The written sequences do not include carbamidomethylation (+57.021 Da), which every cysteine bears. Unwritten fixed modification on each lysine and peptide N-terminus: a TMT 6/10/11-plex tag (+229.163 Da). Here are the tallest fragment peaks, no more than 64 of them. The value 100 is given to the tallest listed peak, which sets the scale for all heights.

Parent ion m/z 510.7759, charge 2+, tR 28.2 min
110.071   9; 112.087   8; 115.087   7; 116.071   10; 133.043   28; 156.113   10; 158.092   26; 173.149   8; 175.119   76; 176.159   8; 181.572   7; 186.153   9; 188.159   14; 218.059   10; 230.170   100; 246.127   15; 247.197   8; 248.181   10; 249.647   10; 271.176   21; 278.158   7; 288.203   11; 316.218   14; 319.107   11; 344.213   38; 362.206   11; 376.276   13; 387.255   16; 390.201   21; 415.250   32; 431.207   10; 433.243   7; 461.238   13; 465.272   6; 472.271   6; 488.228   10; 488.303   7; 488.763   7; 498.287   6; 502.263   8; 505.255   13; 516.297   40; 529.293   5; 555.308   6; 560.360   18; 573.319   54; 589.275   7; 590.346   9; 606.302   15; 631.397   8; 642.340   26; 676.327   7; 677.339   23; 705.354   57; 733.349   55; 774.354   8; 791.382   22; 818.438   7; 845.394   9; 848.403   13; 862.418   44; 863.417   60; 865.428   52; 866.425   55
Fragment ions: 175.119 is y(1) +R; 288.203 is y(2) +L; 505.255 is y(4) +GC; 606.302 is y(5) +T; 677.339 is y(6) +A; 344.213 is b(1) +N; 415.250 is b(2) +A; 516.297 is b(3) +T; 573.319 is b(4) +G; 733.349 is b(5) +C; 158.092 is y(1)-NH3; 271.176 is y(2)-NH3; 431.207 is y(3)-NH3; 488.228 is y(4)-NH3; 589.275 is y(5)-NH3; 498.287 is b(3)-H2O; 555.308 is b(4)-H2O; 316.218 is a(1); 387.255 is a(2); 488.303 is a(3); 705.354 is a(5); 502.263 is prec-NH3^2; 319.107 is internal TGC; 112.087 is imm R-NH3; 133.043 is imm C(cam); 230.170 is cleaved tag
Proposed sequence: NATGCLR (confidence 99%)
Mods: only the fixed ones; Formula: C38[13C]4H74N13[15N]O13S; Calculated mass: 1019.5385 Da; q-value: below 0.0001; Observed mass: 1019.537 Da; Order taken from the database: none

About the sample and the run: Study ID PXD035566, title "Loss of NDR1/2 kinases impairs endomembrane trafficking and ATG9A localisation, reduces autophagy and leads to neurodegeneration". In terms of species, the sample is from Mus musculus. The sample: strain: C57BL/6J background; material: hippocampus; time: postnatal day 20; extract: total proteome (phospho-enrichment flow-through), high-pH reversed-phase fraction; tmt mix: 5 control and 5 Ndr1/2 double knockout hippocampi; fraction: high-pH fraction 4. Protein digestion was performed with trypsin. Instrument used: Orbitrap Eclipse. Fragmentation used: HCD.